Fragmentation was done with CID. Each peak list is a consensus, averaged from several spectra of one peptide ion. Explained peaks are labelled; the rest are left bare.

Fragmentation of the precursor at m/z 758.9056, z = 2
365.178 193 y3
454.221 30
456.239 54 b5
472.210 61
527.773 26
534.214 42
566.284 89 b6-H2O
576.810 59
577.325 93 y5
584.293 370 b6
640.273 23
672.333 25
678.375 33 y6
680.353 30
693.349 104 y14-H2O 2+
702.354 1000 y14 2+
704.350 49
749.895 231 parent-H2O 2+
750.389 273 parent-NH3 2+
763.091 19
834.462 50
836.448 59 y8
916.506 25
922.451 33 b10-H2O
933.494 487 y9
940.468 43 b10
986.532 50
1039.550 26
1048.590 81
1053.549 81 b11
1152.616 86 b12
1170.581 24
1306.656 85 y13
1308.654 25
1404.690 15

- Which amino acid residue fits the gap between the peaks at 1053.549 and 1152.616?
  They sit 99.067 apart, and that matches valine (V) (residue mass 99.068).

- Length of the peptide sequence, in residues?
  15 residues.

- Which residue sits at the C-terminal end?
  That is lysine (K).

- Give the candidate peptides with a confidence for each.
  IPSGTQPGTTLVM(ox)AK, 99%